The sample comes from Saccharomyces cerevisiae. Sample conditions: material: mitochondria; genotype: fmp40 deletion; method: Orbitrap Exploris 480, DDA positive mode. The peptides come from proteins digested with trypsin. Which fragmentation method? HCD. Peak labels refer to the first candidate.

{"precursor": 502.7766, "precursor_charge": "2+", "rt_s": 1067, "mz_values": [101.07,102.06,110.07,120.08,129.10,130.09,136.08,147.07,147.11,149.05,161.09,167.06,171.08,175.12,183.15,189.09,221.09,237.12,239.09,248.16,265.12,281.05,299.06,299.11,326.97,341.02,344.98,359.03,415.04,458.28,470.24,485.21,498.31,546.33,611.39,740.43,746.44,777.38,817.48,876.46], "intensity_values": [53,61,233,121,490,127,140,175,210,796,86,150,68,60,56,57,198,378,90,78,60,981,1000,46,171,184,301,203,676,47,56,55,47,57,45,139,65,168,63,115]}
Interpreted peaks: {"y1": 147.11, "y2": 248.16, "y6": 777.38, "y7": 876.46, "y1-H2O": 129.10, "y1-NH3": 130.09, "imm. E": 102.06}
Sequence: KVWDEVTK
Posterior probability: 0.85
Competing matches: TYEIHTLK, 0.10
Modified residues: none | Molecular formula: C46H73N11O14 | Error: +4.8 ppm | Bond coverage: 4 of 7 | Protein's organism: Saccharomyces cerevisiae | Order not shown by the fragments: W3-V6